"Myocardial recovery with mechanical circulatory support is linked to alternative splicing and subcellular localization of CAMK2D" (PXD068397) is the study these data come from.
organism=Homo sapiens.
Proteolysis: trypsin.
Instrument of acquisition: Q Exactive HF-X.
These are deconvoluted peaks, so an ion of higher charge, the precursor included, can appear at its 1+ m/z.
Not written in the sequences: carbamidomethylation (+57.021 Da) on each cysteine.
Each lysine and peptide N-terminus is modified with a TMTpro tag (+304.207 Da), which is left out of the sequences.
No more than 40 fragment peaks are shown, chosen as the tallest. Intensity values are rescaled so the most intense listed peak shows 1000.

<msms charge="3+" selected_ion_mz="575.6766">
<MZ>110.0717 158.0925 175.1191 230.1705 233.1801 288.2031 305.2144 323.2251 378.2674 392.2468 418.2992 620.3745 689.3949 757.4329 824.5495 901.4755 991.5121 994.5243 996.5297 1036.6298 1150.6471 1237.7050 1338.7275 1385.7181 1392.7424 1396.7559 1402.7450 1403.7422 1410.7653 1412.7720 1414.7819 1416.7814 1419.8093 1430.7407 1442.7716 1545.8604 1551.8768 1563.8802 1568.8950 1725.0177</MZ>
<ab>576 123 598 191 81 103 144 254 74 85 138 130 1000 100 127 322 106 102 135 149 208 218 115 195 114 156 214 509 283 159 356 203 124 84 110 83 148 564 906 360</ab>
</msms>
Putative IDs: {"SKPDSNLSLR": 0.99}
Mods: only the fixed ones
Calculated mass: 1724.0078 Da
Intensity explained: 35%
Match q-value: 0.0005
Source protein: Titin (TTN, Q8WZ42)
Protein positions: 29319-29328
Species: Homo sapiens
Observed mass: 1724.008 Da
Cleavage: one end was not made by the enzyme
Residues whose order the peaks leave open: P3-D4, S5-N6, L7-S8
Fragment annotation: 158.0925 -> y1-NH3 | 175.1191 -> y1 | 288.2031 -> y2 | 305.2144 -> tag ion | 392.2468 -> b1 | 689.3949 -> y6 | 824.5495 -> b2 | 901.4755 -> y8 | 1036.6298 -> b4 | 1237.7050 -> b6 | 1419.8093 -> b8-H2O | 1725.0177 -> p